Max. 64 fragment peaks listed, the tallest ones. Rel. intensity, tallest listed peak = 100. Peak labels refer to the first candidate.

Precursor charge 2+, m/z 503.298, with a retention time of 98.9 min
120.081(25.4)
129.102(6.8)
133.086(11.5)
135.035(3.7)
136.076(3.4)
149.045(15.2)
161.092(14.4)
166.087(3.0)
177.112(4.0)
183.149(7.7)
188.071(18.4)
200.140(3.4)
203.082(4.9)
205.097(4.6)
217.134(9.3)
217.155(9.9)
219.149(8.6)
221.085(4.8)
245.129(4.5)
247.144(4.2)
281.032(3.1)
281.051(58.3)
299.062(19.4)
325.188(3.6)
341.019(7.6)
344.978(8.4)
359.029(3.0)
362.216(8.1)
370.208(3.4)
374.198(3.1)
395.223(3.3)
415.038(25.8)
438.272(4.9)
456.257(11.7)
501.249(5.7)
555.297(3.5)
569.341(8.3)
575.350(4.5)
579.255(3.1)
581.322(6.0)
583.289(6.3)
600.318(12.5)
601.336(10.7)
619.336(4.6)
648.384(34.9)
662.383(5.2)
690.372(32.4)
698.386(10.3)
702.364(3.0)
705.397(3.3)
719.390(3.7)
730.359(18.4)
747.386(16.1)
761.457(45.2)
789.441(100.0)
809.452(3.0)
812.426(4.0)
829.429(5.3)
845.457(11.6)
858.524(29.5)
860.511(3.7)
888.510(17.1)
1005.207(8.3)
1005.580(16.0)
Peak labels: y6+ = 648.384 | y8+ = 858.524 | b2+ = 245.129 | b8+ = 888.510 | a2+ = 217.134 | a8+ = 860.511 | imm(F) = 120.081
Match: FPLGFVARV 80%
Observed mass: 1004.581 Da
Likely interfering peptide: RALDLENIMRKF [z=3] - y1+ = 166.087 | b4+ = 456.257 | b5+ = 569.341 | y4+ = 581.322 | b6+ = 698.386 | b7+ = 812.426

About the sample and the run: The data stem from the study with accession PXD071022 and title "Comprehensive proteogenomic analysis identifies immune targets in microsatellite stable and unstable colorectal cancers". organism=Homo sapiens. Sample details: material: primary tumor tissue (colon); clinical group: colorectal adenocarcinoma; extract: HLA class I peptides (W6/32 immunoprecipitation). Take into account that no protease digestion was applied to these peptides. For these measurements the instrument was Orbitrap Ascend.